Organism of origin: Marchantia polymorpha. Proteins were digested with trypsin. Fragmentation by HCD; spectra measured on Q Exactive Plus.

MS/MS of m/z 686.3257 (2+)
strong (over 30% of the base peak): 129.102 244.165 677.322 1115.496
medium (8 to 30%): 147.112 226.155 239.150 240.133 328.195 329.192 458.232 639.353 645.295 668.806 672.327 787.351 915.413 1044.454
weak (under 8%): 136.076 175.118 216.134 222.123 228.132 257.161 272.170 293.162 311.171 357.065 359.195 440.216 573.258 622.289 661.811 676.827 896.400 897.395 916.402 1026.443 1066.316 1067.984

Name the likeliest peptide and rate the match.
QKAEQDVDEGPR [99%]

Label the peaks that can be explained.
- parent-H2O(2+), 677.322
- y10, 1115.496
- b2-H2O, 239.150
- y4, 458.232
- b2-NH3, 240.133
- y9, 1044.454
- y7, 787.351
- y8, 915.413
- y3, 329.192
- y6, 672.327
- b3, 328.195
- y2, 272.170
- b8-NH3, 897.395
- b3-NH3, 311.171
- b8-H2O, 896.400
- y11(2+), 622.289
- y5, 573.258
- b4-NH3, 440.216
- b2, 257.161
- b9-NH3, 1026.443
- y1, 175.118

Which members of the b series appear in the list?
b2 and b3.

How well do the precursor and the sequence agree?
-4.2 ppm, based on a calculated m/z of 686.3286.